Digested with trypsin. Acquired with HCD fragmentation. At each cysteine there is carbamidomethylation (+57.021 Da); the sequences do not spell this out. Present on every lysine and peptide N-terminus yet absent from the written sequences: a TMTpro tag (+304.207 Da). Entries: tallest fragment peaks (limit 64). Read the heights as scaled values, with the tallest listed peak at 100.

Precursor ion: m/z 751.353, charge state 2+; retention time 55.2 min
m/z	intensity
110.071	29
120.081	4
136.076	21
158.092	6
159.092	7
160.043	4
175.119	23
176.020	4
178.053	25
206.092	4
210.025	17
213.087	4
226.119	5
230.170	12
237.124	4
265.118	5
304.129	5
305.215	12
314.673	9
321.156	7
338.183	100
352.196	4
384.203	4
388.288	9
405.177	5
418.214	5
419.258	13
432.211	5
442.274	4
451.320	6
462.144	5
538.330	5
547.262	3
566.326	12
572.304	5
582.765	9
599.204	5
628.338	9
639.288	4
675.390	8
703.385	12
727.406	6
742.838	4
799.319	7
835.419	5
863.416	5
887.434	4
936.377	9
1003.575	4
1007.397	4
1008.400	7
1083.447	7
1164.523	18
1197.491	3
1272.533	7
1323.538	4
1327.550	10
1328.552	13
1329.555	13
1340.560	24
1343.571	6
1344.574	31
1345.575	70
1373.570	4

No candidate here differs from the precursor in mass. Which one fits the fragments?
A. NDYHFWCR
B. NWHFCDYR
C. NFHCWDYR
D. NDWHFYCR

Best fit: C
Matched b and y ions per candidate: 3 for A, 6 for B, 13 for C and 3 for D.

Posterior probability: 0.99
Assignments: [(110.071, "imm(H)"), (120.081, "imm(F)"), (136.076, "imm(Y)"), (158.092, "y1-NH3"), (159.092, "imm(W)"), (175.119, "y1"), (305.215, "tag ion"), (321.156, "y2-NH3"), (338.183, "y2"), (419.258, "b1"), (432.211, "b4^2+"), (462.144, "int CWD"), (538.330, "a2"), (566.326, "b2"), (582.765, "b6^2+"), (599.204, "int HCWD"), (639.288, "y4"), (675.390, "a3"), (703.385, "b3"), (742.838, "precursor-NH3^2+"), (799.319, "y5"), (835.419, "a4"), (863.416, "b4"), (936.377, "y6"), (1083.447, "y7"), (1164.523, "b6")]